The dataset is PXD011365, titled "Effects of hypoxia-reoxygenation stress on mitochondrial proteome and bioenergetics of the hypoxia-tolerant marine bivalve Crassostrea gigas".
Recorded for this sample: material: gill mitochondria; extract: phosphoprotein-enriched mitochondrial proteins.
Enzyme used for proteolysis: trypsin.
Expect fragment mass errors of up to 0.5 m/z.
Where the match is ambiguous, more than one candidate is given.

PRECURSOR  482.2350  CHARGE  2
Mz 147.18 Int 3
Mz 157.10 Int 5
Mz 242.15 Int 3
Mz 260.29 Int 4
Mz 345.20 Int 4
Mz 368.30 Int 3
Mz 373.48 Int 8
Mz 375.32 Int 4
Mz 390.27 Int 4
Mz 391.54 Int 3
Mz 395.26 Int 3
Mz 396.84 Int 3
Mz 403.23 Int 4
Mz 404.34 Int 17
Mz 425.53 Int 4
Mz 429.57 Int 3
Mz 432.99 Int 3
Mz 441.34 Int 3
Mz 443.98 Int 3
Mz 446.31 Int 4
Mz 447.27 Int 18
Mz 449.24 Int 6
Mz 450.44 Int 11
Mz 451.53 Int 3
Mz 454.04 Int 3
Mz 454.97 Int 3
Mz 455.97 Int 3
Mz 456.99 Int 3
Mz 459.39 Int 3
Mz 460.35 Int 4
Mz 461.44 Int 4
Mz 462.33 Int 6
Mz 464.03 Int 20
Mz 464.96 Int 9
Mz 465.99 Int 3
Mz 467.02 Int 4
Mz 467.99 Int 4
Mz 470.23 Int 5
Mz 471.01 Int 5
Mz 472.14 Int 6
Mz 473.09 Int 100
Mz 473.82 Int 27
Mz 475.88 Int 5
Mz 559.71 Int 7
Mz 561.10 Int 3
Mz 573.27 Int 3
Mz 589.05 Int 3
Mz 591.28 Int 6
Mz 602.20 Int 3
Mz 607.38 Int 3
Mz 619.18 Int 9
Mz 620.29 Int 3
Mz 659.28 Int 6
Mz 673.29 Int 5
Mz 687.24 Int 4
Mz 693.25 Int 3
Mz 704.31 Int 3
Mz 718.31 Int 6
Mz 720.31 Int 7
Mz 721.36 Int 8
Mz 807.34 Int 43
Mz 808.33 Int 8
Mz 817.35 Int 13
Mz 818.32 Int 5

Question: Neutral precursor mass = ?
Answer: The calculation (m/z − 1.00728) × 2 returns 962.455 Da.

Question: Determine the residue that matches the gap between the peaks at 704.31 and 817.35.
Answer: Gap 113.04: leucine or isoleucine (L/I), residue mass 113.08.

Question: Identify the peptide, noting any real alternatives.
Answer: GVSEESDIK
Probability: 0.99
Runners-up: n/a

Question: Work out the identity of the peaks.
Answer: y1 = 147.18; y2 = 260.29; y3 = 375.32; y4 = 462.33; y5 = 591.28; y6 = 720.31; y7 = 807.34; y7++ = 404.34; b2 = 157.10; b7 = 704.31; b8 = 817.35; y2-H2O = 242.15; y5-H2O = 573.27; a4 = 345.20; precursor-H2O++ = 473.09; y7 isotope = 808.33; b8 isotope = 818.32

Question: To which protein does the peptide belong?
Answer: Calx-beta domain-containing protein (A0A8W8HRQ7), residues 26 to 34 (shared; other genes: 1).

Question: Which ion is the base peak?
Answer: The peak at m/z 473.09 belongs to precursor-H2O++, i.e. the whole peptide after loss of water.

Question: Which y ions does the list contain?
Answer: y1, y2, y3, y4, y5, y6 and y7.

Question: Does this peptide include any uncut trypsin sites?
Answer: The peptide contains none.